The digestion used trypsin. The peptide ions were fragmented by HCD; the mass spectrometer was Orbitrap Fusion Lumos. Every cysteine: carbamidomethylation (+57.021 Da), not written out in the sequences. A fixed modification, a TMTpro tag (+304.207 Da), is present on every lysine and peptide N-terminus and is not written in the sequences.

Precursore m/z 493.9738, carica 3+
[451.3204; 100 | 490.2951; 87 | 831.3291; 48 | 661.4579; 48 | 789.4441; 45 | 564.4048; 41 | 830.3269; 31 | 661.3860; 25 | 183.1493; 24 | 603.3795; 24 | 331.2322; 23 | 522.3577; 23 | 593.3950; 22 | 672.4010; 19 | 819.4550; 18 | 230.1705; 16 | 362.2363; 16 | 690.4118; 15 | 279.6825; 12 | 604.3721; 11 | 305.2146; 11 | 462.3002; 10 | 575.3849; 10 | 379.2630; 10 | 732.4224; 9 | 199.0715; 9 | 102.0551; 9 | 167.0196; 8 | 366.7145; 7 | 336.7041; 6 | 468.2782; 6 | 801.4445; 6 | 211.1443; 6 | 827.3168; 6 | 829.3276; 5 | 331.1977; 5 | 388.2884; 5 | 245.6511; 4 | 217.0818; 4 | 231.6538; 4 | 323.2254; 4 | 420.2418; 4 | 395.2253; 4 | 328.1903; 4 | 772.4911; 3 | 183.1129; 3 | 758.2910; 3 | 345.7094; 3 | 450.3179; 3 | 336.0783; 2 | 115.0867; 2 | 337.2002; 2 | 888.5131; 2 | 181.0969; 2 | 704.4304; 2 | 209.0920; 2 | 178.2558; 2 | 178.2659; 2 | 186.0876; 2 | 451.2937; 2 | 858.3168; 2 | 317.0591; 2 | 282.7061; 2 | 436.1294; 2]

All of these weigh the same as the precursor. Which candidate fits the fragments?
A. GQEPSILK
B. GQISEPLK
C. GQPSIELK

B fits best. Count of matched b and y ions: 5 for A, 10 for B and 5 for C.

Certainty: 99%
Fragment annotation:
451.3204  y_1 +K
564.4048  y_2 +L
282.7061  y_2++
661.4579  y_3 +P
331.2322  y_3++
362.2363  b_1 +G
490.2951  b_2 +Q
603.3795  b_3 +I
690.4118  b_4 +S
819.4550  b_5 +E
772.4911  y_4-H2O
672.4010  b_4-H2O
801.4445  b_5-H2O
462.3002  a_2
575.3849  a_3
183.1493  internal-PL-CO
199.0715  internal-SE-H2O
211.1443  internal-PL
217.0818  internal-SE
102.0551  E immonium
305.2146  cleaved tag